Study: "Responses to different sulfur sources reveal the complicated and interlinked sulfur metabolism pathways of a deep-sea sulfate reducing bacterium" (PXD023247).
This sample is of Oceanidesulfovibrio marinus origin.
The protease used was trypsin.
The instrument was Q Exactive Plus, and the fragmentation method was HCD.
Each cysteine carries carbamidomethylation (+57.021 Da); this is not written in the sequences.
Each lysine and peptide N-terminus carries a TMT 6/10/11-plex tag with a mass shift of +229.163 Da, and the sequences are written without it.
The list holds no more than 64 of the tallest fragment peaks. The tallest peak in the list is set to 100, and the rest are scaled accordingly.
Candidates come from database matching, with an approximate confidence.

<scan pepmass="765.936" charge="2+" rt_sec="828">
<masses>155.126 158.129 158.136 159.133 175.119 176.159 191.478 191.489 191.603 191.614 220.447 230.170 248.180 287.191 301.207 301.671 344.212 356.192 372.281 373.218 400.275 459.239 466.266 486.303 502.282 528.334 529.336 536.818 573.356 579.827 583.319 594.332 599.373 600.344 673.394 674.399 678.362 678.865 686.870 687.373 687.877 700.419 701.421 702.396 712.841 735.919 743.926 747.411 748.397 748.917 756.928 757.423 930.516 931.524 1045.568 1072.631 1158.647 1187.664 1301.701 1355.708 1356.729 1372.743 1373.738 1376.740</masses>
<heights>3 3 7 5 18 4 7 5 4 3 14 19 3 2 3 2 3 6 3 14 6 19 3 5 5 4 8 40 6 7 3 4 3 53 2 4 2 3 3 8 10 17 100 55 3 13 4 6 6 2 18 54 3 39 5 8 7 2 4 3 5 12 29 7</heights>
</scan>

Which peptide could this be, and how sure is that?
NDKDNLPTR
Chance of being right: 0.99

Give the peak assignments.
y1 = 175.12; y3 = 373.22; y4 = 486.30; y5 = 600.34; y7 = 1072.63; y7^2 = 536.82; y8 = 1187.66; y8^2 = 594.33; b1 = 344.21; b2 = 459.24; b4 = 931.52; b4^2 = 466.27; b5 = 1045.57; b6 = 1158.65; b6^2 = 579.83; y3-17 = 356.19; y5-17 = 583.32; precursor-18^2 = 756.93; precursor-17^2 = 757.42; int. KDNL = 700.42; intact tag = 230.17